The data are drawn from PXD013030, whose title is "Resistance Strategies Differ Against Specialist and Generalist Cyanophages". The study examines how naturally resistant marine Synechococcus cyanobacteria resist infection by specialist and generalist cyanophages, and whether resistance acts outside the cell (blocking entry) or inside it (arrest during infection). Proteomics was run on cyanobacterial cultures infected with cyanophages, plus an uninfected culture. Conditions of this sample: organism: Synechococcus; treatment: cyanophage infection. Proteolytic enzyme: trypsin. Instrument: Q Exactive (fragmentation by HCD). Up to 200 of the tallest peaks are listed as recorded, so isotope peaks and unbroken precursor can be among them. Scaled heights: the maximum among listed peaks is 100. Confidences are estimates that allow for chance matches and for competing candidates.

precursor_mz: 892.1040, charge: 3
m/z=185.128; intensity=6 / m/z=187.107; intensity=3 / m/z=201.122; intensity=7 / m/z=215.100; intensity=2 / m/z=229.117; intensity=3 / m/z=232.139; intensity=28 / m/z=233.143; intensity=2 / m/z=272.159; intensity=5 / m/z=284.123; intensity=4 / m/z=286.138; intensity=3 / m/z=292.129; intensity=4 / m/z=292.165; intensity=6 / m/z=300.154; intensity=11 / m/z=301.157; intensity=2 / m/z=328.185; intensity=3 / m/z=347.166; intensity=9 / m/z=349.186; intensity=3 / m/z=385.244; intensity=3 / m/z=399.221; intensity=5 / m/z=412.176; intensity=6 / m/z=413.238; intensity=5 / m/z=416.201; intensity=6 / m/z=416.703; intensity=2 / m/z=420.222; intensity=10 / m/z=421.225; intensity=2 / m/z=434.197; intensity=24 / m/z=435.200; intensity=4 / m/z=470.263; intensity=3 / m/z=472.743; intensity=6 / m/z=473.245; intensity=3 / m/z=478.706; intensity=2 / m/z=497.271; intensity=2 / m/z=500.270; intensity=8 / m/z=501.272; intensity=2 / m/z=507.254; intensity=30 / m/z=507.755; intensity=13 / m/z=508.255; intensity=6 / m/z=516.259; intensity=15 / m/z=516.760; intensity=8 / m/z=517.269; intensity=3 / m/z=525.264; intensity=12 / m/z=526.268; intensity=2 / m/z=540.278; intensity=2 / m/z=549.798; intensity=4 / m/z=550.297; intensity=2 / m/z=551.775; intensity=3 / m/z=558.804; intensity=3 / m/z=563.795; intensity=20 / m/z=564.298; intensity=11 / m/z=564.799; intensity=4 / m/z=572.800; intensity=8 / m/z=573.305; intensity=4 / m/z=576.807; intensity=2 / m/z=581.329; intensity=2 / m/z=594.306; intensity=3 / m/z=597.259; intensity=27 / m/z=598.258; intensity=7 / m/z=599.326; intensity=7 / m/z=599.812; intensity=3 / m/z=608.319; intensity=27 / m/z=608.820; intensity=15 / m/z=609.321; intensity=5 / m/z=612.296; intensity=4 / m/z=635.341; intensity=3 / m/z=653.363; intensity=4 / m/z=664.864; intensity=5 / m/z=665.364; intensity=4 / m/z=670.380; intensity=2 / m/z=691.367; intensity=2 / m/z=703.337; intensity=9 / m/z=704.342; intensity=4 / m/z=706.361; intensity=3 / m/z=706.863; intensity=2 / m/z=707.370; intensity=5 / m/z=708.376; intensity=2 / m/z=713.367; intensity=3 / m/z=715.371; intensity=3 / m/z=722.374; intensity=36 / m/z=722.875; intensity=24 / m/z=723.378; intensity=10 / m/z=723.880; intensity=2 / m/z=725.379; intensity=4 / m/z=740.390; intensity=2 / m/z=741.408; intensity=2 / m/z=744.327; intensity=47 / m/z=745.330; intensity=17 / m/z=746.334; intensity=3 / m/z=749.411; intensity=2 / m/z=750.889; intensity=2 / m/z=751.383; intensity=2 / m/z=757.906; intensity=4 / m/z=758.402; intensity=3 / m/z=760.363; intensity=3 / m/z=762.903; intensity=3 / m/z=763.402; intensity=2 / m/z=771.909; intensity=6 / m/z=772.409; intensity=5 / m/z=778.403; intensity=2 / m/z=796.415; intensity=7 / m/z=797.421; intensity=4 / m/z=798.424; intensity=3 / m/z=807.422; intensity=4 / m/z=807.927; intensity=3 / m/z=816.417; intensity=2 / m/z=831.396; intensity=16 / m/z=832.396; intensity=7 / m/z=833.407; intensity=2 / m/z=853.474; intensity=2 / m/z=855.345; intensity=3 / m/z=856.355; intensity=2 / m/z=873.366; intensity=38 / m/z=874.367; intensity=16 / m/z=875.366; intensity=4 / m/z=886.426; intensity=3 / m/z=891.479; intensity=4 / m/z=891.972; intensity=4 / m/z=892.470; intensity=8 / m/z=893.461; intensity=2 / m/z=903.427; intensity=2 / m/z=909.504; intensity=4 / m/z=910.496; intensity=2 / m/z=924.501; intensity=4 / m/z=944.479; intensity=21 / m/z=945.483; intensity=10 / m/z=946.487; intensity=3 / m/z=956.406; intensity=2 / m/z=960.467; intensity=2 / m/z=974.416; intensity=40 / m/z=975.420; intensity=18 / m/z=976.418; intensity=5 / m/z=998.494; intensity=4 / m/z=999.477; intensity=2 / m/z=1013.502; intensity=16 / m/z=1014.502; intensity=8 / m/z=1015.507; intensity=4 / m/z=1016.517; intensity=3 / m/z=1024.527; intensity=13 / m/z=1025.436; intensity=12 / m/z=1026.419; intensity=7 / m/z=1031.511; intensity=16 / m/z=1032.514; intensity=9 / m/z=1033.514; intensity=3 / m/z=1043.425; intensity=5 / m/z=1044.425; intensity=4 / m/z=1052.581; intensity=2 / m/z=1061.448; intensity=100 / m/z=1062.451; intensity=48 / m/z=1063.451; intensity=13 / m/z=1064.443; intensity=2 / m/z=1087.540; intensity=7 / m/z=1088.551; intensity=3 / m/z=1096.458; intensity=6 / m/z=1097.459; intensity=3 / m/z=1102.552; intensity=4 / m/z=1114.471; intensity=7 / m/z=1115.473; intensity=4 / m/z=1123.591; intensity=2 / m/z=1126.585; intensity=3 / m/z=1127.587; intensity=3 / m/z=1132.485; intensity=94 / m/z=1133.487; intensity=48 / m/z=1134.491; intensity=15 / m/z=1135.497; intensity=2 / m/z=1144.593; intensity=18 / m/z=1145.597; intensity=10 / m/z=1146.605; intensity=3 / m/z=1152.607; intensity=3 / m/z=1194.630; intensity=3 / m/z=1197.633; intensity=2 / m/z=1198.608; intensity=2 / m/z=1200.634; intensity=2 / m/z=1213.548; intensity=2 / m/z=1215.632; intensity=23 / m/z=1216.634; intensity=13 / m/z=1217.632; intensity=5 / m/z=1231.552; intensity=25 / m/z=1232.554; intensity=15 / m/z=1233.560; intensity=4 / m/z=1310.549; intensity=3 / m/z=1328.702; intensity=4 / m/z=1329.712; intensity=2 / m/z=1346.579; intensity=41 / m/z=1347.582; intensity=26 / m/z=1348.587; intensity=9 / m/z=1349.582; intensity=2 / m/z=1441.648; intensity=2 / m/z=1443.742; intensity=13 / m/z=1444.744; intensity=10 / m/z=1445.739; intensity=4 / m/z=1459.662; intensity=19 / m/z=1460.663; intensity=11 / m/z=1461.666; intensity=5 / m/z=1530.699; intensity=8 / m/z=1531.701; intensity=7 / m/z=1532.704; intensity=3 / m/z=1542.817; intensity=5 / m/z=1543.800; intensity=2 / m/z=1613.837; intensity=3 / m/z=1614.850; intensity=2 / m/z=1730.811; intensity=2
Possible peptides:
1. AGYKPGEQISLALDVASTEFYSDGR - secure, 99%
Precursor mass error: -0.8 ppm | Cleavages seen: 20 of 24 | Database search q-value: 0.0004 | Order taken from the database: A1-Y3, G6-E7, G24-R25
Fragment ions:
int LA: 185.128
int DV-CO: 187.107
int IS: 201.122
int DV: 215.100
int LD: 229.117
y2+: 232.139
y2+ isotope: 233.143
int SLA: 272.159
int PGE: 284.123
int DVA: 286.138
b3+: 292.129
int YK: 292.165
int ALD: 300.154
int ALD isotope: 301.157
int LDV: 328.185
y3+: 347.166
int GYK: 349.186
int ISLA: 385.244
int ALDV: 399.221
int LALD: 413.238
b8++: 416.201
b8++ isotope: 416.703
b4+: 420.222
b4+ isotope: 421.225
y4+: 434.197
y4+ isotope: 435.200
b9++: 472.743
b9++ isotope: 473.245
y8-H2O++: 478.706
b10-H2O++: 507.254
b10-H2O++ isotope: 507.755
b10-H2O++ 2nd isotope: 508.255
b10++: 516.259
b10++ isotope: 516.760
b5+: 517.269
int PGEQI: 525.264
int PGEQI isotope: 526.268
b11-H2O++: 563.795
b11-H2O++ isotope: 564.298
b11-H2O++ 2nd isotope: 564.799
b11++: 572.800
b11++ isotope: 573.305
y5+: 597.259
y5+ isotope: 598.258
b12++: 608.319
b12++ isotope: 608.820
b12++ 2nd isotope: 609.321
int PGEQIS: 612.296
b13++: 664.864
b13++ isotope: 665.364
b7+: 703.337
b7+ isotope: 704.342
b14-H2O++: 713.367
b14++: 722.374
b14++ isotope: 722.875
b14++ 2nd isotope: 723.378
b14++ 3rd isotope: 723.880
y6+: 744.327
y6+ isotope: 745.330
y6+ 2nd isotope: 746.334
b15-H2O++: 762.903
b15-H2O++ isotope: 763.402
b15++: 771.909
b15++ isotope: 772.409
b16++: 807.422
b16++ isotope: 807.927
b8+: 831.396
b8+ isotope: 832.396
b8+ 2nd isotope: 833.407
y7+: 873.366
y7+ isotope: 874.367
y7+ 2nd isotope: 875.366
precursor-NH3+++: 886.426
b9+: 944.479
b9+ isotope: 945.483
b9+ 2nd isotope: 946.487
y8-H2O+: 956.406
y8+: 974.416
y8+ isotope: 975.420
y8+ 2nd isotope: 976.418
b10-H2O+: 1013.502
b10-H2O+ isotope: 1014.502
b10-H2O+ 2nd isotope: 1015.507
b10-H2O+ 3rd isotope: 1016.517
b10+: 1031.511
b10+ isotope: 1032.514
b10+ 2nd isotope: 1033.514
y9+: 1061.448
y9+ isotope: 1062.451
y9+ 2nd isotope: 1063.451
y10-H2O+: 1114.471
y10-H2O+ isotope: 1115.473
b11-H2O+: 1126.585
b11-H2O+ isotope: 1127.587
y10+: 1132.485
y10+ isotope: 1133.487
y10+ 2nd isotope: 1134.491
y10+ 3rd isotope: 1135.497
b11+: 1144.593
b11+ isotope: 1145.597
b11+ 2nd isotope: 1146.605
b12-NH3+: 1198.608
y11-H2O+: 1213.548
b12+: 1215.632
b12+ isotope: 1216.634
b12+ 2nd isotope: 1217.632
y11+: 1231.552
y11+ isotope: 1232.554
y11+ 2nd isotope: 1233.560
b13+: 1328.702
b13+ isotope: 1329.712
y12+: 1346.579
y12+ isotope: 1347.582
y12+ 2nd isotope: 1348.587
y12+ 3rd isotope: 1349.582
y13-H2O+: 1441.648
b14+: 1443.742
b14+ isotope: 1444.744
b14+ 2nd isotope: 1445.739
y13+: 1459.662
y13+ isotope: 1460.663
y13+ 2nd isotope: 1461.666
y14+: 1530.699
y14+ isotope: 1531.701
y14+ 2nd isotope: 1532.704
b15+: 1542.817
b16+: 1613.837
b16+ isotope: 1614.850
y16+: 1730.811